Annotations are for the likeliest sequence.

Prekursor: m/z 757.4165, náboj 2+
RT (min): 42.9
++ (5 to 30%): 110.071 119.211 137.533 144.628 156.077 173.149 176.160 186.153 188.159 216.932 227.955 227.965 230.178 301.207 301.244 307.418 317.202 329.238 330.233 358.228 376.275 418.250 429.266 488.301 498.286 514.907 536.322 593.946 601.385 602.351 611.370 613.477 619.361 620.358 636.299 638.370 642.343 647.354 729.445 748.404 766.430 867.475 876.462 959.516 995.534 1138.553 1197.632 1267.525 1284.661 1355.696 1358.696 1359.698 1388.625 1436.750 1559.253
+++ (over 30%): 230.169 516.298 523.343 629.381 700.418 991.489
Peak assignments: 230.169 (intact tag) | 523.343 (y2) | 991.489 (b7) | 376.275 (y1) | 867.475 (y5) | 317.202 (b1) | 647.354 (b4) | 748.404 (b5) | 620.358 (y3-H2O) | 619.361 (a4) | 638.370 (y3) | 418.250 (b2) | 766.430 (y4) | 1138.553 (b8) | 876.462 (b6) | 1197.632 (y8) | 995.534 (y6)
What it could be:
#1 (+229.16)-STTQTQDFK(+229.16), probability 99%
PTMs: a TMT 6/10/11-plex tag on the N-terminus and a TMT 6/10/11-plex tag on K9 | Elemental formula: C60[13C]8H110N14[15N]2O22 | Theoretical neutral mass: 1512.8190 Da | Precursor mass error: -0.3 ppm | Protein: FERM, ARHGEF and pleckstrin domain-containing protein 1 (Cdep, Q2M1E6) | Protein's organism: Drosophila melanogaster

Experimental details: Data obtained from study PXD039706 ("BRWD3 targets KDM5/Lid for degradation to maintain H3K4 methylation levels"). Material from Drosophila melanogaster was analysed. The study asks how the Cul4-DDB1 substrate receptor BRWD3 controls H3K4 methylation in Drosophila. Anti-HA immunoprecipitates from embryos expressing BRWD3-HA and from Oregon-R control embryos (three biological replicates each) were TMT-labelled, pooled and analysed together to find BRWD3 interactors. Experimental condition: material: embryos; time: 18-24 h after egg laying; extract: anti-HA immunoprecipitation; mixed conditions: BRWD3-HA IP and Oregon-R control IP, 3 replicates each. The digest was prepared with trypsin. MS/MS on Orbitrap Fusion, fragmentation by HCD.